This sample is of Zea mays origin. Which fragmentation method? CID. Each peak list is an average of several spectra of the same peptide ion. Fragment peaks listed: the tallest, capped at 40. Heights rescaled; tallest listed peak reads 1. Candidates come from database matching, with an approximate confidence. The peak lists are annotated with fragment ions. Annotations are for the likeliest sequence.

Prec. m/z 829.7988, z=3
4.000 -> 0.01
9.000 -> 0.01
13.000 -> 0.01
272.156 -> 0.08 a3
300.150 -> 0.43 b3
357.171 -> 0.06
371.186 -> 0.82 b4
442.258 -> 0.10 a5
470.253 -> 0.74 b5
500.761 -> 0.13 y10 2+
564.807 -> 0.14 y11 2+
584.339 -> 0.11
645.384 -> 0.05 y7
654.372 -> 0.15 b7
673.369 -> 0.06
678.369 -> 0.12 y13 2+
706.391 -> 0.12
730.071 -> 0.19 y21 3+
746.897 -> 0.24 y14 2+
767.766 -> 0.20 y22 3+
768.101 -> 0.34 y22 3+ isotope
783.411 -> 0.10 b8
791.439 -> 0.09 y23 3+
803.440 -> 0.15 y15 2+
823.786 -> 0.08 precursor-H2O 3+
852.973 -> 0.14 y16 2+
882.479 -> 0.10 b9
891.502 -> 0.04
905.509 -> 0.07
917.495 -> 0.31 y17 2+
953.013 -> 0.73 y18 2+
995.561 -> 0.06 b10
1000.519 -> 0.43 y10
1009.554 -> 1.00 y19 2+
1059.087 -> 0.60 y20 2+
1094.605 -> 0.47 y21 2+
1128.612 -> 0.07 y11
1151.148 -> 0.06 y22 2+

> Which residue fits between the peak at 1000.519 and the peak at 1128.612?
The separation is 128.093, consistent with lysine (K) at residue mass 128.095.

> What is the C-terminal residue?
K = lysine.

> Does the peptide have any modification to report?
No, none.

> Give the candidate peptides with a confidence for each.
DALAVIAEVLHQVKPEEITGVAGK, probability 99%